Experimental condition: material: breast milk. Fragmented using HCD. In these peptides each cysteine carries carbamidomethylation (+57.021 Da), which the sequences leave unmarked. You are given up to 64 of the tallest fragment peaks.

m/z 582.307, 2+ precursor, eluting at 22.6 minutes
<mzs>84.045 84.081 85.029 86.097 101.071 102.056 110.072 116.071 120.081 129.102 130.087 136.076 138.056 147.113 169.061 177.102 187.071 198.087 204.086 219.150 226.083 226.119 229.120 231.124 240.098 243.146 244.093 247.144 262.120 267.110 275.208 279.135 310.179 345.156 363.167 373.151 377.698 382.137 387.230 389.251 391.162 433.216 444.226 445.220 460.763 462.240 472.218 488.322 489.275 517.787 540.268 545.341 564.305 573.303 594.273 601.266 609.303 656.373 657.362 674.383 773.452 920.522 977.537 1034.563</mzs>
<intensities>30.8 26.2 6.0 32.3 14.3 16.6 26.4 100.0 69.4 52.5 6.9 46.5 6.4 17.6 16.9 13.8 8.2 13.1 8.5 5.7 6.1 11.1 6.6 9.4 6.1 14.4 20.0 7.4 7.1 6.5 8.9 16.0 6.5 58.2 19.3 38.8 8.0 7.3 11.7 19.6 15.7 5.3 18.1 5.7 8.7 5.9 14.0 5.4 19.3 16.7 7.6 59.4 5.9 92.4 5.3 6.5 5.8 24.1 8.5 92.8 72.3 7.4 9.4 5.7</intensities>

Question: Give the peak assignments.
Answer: y1 = 147.11, y2 = 275.21, y3 = 389.25, y4 = 488.32, y5 = 545.34, y6 = 674.38, y7 = 773.45, y7^2+ = 387.23, y8 = 920.52, y8^2+ = 460.76, y9 = 977.54, y9^2+ = 489.28, y10 = 1034.56, y10^2+ = 517.79, b2 = 187.07, b3 = 244.09, b4 = 391.16, y1-H2O = 129.10, y1-NH3 = 130.09, y6-H2O = 656.37, y6-NH3 = 657.36, b2-H2O = 169.06, b3-H2O = 226.08, b4-H2O = 373.15, b5-H2O = 472.22, b6-H2O = 601.27, a1 = 102.06, a4 = 363.17, parent-H2O^2+ = 573.30, internal-FV-CO = 219.15, internal-VE = 229.12, internal-NK = 243.15, internal-FV = 247.14, internal-GGF = 262.12, imm E-H2O = 84.05, imm K-NH3 = 84.08, imm F = 120.08

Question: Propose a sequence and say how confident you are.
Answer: EGGFVEGVNKK
How sure: 99%

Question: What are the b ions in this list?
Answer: b2, b3 and b4.

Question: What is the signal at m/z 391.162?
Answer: The ion at m/z 391.162 is b4, corresponding to the first 4 residues (EGGF), charge 1+.

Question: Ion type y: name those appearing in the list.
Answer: y1, y2, y3, y4, y5, y6, y7, y8, y9 and y10.